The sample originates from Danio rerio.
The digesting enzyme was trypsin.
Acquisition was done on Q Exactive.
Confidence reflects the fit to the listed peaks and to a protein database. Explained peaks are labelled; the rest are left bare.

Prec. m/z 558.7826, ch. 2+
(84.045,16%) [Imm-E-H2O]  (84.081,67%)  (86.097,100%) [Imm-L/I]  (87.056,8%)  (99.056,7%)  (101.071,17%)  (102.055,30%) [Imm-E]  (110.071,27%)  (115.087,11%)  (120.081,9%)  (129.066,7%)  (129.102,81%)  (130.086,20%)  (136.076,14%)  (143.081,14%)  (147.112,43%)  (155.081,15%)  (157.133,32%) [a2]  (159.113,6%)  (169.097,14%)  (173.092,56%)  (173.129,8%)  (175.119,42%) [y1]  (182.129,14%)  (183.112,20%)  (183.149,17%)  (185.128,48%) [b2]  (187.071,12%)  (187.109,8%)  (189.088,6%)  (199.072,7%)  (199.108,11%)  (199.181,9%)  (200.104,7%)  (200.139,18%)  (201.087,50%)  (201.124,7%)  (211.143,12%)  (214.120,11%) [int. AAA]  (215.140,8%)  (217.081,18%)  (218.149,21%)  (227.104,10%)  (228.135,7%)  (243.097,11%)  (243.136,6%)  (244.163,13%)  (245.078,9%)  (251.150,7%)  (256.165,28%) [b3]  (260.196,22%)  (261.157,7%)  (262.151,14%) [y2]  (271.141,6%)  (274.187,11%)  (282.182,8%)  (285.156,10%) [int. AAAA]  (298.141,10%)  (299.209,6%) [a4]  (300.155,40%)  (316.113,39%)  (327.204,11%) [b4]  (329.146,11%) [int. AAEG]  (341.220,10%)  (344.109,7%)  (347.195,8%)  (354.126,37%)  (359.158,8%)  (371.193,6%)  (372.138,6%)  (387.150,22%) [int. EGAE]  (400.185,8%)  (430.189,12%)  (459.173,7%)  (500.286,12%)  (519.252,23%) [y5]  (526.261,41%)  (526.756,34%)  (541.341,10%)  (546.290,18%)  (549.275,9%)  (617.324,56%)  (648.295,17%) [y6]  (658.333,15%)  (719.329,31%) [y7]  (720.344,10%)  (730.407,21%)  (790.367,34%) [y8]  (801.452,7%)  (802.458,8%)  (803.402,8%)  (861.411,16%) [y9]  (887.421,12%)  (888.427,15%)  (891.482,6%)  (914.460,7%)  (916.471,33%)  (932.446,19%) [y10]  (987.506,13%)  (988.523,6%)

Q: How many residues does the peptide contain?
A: Length: 12 residues.

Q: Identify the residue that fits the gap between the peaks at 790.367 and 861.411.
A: Observed 71.044, residue mass 71.037, matched to alanine (A).

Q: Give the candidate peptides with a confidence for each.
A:
1. LAAAAAEGAESR (high)

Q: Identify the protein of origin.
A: Protein phosphatase 1, regulatory (inhibitor) subunit 2 (ppp1r2, Q6P0J0), residues 107 to 118.

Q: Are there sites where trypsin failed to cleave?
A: Count: 0.

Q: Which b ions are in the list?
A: b2, b3 and b4.

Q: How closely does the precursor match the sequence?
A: The theoretical m/z is 558.7858, which gives an error of -5.8 ppm.